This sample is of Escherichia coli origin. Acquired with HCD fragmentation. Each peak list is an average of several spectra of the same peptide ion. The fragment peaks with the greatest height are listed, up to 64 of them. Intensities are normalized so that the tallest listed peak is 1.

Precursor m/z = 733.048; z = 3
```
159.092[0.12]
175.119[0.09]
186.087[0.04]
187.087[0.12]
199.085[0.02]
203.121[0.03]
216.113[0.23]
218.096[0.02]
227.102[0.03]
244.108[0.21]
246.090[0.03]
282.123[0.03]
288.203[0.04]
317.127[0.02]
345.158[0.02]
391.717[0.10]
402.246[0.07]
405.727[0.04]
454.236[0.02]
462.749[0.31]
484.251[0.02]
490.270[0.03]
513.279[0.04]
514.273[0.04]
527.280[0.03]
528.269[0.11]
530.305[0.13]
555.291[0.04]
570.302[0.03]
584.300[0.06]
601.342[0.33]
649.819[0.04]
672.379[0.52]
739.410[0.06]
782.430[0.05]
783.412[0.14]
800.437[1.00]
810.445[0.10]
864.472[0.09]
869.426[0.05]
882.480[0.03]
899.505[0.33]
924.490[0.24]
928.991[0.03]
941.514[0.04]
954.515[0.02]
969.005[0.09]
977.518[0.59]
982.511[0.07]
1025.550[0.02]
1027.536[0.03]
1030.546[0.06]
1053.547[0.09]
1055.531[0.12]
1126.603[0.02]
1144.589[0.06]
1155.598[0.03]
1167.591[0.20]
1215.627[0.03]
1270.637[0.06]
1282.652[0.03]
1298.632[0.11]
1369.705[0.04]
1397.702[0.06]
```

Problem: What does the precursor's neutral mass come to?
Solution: The calculation (m/z − 1.00728) × 3 returns 2196.122 Da.

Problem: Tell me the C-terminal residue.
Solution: Arginine, i.e. R.

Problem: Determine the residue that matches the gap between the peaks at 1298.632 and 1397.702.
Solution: Delta = 99.070; match: valine (V) (residue mass 99.068).

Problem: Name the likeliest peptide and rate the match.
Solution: GWPETRAALANMVQAAQNLR
Assignment confidence: confident, 99%

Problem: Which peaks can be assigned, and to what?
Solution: 800.437: y7+, 977.518: y18++, 672.379: y6+, 601.342: y5+, 899.505: y8+, 216.113: a2+, 244.108: b2+, 1167.591: b11+, 783.412: y7-NH3+, 530.305: y4+, 159.092: immonium W, 1298.632: b12+, 1053.547: b10+, 864.472: y16++, 175.119: y1+, 969.005: y18-NH3++, 402.246: y3+, 982.511: b9+, 1270.637: a12+, 1030.546: y9+, 1397.702: b13+, 1144.589: y10+, 584.300: b11++, 869.426: b8+, 1369.705: a13+, 649.819: b12++, 555.291: int(PETRA), 186.087: int(AN), 288.203: y2+, 513.279: y4-NH3+, 227.102: int(PE), 928.991: y17++, 246.090: int(NM), 527.280: b10++, 1215.627: y11+, 882.480: y8-NH3+, 218.096: int(NM-CO), 1025.550: a10+, 484.251: int(PETR), 317.127: int(ANM), 954.515: a9+, 345.158: int(NMV)

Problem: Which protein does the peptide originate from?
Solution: 5-methyltetrahydropteroyltriglutamate--homocysteine methyltransferase (metE, P25665), residues 732 to 751.